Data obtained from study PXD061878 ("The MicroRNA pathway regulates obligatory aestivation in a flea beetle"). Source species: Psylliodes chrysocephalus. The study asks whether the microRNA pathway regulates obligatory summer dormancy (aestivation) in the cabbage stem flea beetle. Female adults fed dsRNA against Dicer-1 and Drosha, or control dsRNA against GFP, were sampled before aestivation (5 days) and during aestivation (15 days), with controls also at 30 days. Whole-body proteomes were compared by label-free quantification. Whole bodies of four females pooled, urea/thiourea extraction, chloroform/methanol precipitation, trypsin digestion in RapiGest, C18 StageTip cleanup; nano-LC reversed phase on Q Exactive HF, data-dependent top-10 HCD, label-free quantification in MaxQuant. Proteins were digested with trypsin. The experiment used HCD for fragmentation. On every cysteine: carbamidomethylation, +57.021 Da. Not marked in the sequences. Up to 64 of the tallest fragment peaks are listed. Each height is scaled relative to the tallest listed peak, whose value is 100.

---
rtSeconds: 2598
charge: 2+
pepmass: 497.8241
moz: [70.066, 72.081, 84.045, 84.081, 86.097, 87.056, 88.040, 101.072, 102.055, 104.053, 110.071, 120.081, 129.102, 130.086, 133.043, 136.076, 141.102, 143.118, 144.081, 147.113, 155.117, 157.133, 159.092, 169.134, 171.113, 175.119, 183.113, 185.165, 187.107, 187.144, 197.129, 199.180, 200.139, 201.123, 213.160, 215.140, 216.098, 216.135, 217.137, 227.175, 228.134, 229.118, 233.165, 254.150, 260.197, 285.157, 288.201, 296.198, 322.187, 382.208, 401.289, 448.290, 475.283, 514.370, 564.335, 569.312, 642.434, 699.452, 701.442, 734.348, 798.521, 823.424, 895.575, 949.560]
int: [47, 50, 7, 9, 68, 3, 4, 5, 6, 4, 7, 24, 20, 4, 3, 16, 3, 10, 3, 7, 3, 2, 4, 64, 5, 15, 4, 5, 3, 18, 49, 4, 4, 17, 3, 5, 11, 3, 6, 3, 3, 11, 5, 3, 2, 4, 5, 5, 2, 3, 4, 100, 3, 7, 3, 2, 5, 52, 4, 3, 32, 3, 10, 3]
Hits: {"VPVGQLLLR": "99%"}
Precursor error: +0.1 ppm
Intensity explained: 68%
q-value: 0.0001
Protein match: Ankyrin (PSYICH_LOCUS1177, A0A9P0G6T4)
Position in protein: 684-692
Organism: Psylliodes chrysocephalus
Observed mass: 993.634 Da
Order not fixed by the main ion series: none
Assigned peaks:
70.066: imm. P
72.081: imm. V
84.045: imm. Q-NH3
86.097: imm. L/I
101.072: imm. Q
169.134: a_2
175.119: y_1
197.129: b_2
199.180: int LL-CO
227.175: int LL
254.150: int PVG
285.157: int VGQ
288.201: y_2
296.198: b_3
382.208: int PVGQ
401.289: y_3
448.290: y_8^2
514.370: y_4
642.434: y_5
699.452: y_6
798.521: y_7
895.575: y_8